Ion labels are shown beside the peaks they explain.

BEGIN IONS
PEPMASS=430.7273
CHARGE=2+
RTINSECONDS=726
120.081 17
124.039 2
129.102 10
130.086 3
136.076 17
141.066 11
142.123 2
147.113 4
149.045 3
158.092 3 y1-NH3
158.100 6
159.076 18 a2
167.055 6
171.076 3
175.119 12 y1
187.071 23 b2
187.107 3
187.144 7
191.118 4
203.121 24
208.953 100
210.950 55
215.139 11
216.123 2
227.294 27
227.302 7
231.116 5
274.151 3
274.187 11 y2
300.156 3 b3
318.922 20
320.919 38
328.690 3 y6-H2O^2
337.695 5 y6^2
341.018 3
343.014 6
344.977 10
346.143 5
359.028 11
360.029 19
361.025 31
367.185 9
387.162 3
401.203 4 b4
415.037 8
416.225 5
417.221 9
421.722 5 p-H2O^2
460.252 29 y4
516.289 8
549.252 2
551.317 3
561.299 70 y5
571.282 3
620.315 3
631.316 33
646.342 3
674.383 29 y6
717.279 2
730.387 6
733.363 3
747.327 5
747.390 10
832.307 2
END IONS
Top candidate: GEITGEVR
Certainty: 0.50
Competing matches: GELTGEVR 0.50
I/L variants: identical fragment masses.
Another precursor seems to contribute: MVDVGGQR, 2+, precursor 431.22. Ions: b2 231.116, b3 346.143, y4 417.221, y5 516.289, y6 631.316, y7 730.387

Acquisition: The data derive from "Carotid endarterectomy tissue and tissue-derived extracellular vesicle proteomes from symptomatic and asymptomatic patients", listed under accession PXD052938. Derived from Homo sapiens. Carotid endarterectomy specimens from symptomatic and asymptomatic patients were dissected into the maximally diseased plaque zone and adjacent marginal zones. Extracellular vesicles were isolated from each region and profiled by label-free proteomics alongside a subset of intact tissues. The aim is to see how the plaque vesicle proteome differs by symptom status and tissue region. The peptides result from digestion with trypsin. Data were collected with HCD fragmentation on Orbitrap Exploris 480.